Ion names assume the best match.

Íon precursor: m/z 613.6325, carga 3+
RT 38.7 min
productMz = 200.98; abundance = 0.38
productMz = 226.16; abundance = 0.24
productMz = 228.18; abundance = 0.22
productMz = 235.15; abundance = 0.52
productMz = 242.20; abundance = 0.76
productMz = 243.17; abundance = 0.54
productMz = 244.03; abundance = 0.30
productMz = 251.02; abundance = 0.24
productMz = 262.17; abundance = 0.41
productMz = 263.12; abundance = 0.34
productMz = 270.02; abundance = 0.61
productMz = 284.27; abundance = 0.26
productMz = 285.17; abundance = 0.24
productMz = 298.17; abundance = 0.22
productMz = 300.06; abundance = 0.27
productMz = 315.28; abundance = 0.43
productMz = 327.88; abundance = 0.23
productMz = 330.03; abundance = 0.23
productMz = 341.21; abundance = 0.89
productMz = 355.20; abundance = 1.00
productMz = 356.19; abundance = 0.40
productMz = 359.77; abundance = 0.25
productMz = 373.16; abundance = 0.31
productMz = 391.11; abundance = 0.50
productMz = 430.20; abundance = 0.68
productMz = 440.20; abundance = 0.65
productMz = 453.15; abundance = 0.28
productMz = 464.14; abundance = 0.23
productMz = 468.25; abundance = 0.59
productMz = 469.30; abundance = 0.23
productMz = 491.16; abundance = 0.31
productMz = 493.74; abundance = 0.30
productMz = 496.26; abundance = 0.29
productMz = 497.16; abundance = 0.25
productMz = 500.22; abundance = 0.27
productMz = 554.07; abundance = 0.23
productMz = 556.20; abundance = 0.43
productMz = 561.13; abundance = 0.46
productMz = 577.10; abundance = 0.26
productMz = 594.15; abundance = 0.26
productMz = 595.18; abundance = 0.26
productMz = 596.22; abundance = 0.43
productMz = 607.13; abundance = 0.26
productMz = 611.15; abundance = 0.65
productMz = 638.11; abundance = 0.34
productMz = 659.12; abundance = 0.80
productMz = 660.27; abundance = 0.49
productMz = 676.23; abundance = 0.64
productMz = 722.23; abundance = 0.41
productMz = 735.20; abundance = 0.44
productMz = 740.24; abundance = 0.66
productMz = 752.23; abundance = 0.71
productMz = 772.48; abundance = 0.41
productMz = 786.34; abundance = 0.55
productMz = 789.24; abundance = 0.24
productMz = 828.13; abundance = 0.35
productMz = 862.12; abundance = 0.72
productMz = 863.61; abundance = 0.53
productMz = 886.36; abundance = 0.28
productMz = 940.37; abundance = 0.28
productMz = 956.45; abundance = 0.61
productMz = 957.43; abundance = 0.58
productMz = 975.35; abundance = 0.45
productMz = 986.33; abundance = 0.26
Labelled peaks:
| m/z | ion |
|---|---|
| 391.11 | y3 +EDK |
| 561.13 | y5 +GI |
| 676.23 | y6 +D |
| 862.12 | y7 +W |
| 496.26 | y8++ +E |
| 863.61 | y14++ |
| 200.98 | b2 +LS |
| 607.13 | b5 +YKD |
| 735.20 | b6 +Q |
| 789.24 | b13++ |
| 464.14 | a4 |
Leading candidate: LSYKDQLEWDGIEDK
Conf.: 99%
Modifications: none; Formula: C82H123N19O29; Precursor mass error: +1.2 ppm; Share of listed intensity explained: 17%; Backbone bonds with an ion: 10 of 14; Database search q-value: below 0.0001; Neutral mass: 1837.876 Da; Order not shown by the fragments: Y3-D5, G11-I12, D14-K15

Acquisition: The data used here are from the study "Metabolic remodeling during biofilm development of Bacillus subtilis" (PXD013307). Source organism: Bacillus subtilis subsp. subtilis NCIB 3610 = ATCC 6051 = DSM 10. Cell pellets lysed in 6 M guanidine HCl with heating, methanol precipitation, reduction/alkylation (TCEP/CAA) in urea, overnight trypsin digestion, Strata-X desalting; peptides analysed by nanoLC-MS/MS on Orbitrap instruments. Recorded for this sample: strain: NCIB 3610; material: pellicle biofilm cells; time: 28 h. The peptides come from proteins digested with trypsin. MS/MS fragmentation: HCD. Fragments were measured at unit resolution, so match them within 0.5 m/z.